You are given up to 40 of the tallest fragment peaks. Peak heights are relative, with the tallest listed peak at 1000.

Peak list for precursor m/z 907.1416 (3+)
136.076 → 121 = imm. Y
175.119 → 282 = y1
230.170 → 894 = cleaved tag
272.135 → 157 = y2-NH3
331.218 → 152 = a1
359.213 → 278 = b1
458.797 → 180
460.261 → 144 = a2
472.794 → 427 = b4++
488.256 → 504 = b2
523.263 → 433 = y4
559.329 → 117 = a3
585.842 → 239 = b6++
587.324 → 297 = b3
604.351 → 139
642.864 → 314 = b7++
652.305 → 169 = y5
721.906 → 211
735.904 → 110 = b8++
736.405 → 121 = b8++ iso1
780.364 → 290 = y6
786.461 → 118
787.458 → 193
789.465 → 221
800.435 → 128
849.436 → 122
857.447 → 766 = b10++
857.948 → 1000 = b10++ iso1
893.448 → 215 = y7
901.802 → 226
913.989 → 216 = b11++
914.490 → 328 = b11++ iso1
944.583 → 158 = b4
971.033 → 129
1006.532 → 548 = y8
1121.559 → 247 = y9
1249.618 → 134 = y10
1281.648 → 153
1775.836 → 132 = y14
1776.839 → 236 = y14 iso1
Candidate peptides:
1) [+229.1629]-EEVK[+229.1629]PENWQDLIQEAYNR (0.99)
Modifications: a TMT 6/10/11-plex tag on the N-terminus and a TMT 6/10/11-plex tag on K4
Explained intensity: 83%
Cleavages seen: 14 of 17
Protein match: Aldehyde oxidase 1 (AOX1, Q9VF53)
Protein's organism: Drosophila melanogaster
Precursor neutral mass: 2718.403 Da

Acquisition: Species of origin: Drosophila melanogaster. Sample conditions: run type: fraction series; strain: w1118; material: thorax (skeletal muscle), male; mixed conditions: age 1 week and 8 weeks; fraction: 11. Proteolysis was carried out with trypsin. Measured on Orbitrap Fusion (HCD).